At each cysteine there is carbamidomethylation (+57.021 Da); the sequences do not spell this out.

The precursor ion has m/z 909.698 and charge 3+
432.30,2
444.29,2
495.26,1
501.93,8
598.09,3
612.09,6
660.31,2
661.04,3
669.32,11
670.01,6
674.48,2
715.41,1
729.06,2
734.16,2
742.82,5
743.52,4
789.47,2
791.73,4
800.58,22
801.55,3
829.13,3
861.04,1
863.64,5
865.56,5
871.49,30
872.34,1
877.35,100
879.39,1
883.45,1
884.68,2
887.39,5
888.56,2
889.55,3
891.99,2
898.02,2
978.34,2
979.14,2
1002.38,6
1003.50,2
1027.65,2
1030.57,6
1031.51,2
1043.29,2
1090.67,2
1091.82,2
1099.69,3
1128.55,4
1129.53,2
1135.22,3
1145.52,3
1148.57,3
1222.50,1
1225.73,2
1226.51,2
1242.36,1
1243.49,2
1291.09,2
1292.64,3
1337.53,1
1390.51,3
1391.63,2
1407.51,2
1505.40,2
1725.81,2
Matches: {"HRSNGYGDDGYDFDGS(+79.97)DDEIATLK": 0.99}
Modified residues: phosphorylation on S16; Elemental formula: C111H160N31O48P; Bonds covered: 7 of 23; Measured neutral mass: 2726.072 Da; Residues the ladder does not order: H1-D9, G10-D12, S16-D17, D18-I20, A21-K24
Annotation:
* 501.93 = b9^2+
* 660.31 = b12-18^2+
* 669.32 = b12^2+
* 742.82 = b13^2+
* 789.47 = y7
* 800.58 = b14^2+
* 829.13 = b15^2+
* 871.49 = y16-98^2+
* 877.35 = precursor-98^3+
* 1002.38 = b9
* 1003.50 = b9 isotope
* 1030.57 = y10-98
* 1031.51 = y10-98 isotope
* 1043.29 = b19-98^2+
* 1099.69 = b20-98^2+
* 1128.55 = y10
* 1129.53 = y10 isotope
* 1135.22 = b21-98^2+
* 1145.52 = y11-98
* 1148.57 = b20^2+
* 1243.49 = y11
* 1292.64 = y12-98
* 1337.53 = b12
* 1390.51 = y12
* 1391.63 = y12 isotope

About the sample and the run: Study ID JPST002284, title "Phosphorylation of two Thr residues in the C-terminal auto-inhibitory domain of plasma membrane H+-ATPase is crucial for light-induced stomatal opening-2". organism=Arabidopsis thaliana. Conditions of this sample: material: guard cell protoplasts; extract: phosphopeptide enrichment (HAMMOC titania). Digestion enzyme: trypsin. Analysis was carried out on LTQ Orbitrap. Fragment tolerance: 0.5 m/z.